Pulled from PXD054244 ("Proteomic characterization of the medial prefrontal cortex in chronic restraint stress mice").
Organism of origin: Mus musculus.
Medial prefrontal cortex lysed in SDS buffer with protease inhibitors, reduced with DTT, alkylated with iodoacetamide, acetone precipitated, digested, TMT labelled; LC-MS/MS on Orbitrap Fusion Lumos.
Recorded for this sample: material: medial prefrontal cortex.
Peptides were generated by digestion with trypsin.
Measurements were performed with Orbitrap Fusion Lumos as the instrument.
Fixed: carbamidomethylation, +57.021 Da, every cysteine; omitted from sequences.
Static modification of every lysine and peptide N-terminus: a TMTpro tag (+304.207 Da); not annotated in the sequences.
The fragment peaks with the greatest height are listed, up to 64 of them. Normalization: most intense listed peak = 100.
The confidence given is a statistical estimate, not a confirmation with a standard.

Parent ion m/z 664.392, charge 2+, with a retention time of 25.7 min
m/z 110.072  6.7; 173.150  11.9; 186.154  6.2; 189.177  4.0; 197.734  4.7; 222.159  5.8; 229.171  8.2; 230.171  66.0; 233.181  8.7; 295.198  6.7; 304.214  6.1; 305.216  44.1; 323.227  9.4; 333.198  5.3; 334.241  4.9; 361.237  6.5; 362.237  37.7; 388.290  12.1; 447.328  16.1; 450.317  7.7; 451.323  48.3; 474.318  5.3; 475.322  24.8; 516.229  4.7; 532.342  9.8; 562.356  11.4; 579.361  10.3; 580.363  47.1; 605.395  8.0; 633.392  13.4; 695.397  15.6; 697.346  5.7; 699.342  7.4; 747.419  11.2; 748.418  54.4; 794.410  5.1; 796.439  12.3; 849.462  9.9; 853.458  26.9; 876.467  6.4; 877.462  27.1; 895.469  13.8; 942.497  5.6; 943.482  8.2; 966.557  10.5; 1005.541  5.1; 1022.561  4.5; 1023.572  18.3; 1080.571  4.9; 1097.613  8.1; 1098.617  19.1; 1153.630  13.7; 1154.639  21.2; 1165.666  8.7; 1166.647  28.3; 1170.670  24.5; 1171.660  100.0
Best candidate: GLGTDEK (weak, 50%); else GIGTDEK (weak, 50%)
Matched peaks under the best match: cleaved tag = 305.216, a1+ = 334.241, b1+ = 362.237, a2+ = 447.328, y1+ = 451.323, b2+ = 475.322, b3+ = 532.342, y2-H2O+ = 562.356, y2+ = 580.363, a4+ = 605.395, b4+ = 633.392, y3+ = 695.397, b5+ = 748.418, y4+ = 796.439, a6+ = 849.462, y5+ = 853.458, b6+ = 877.462, y6+ = 966.557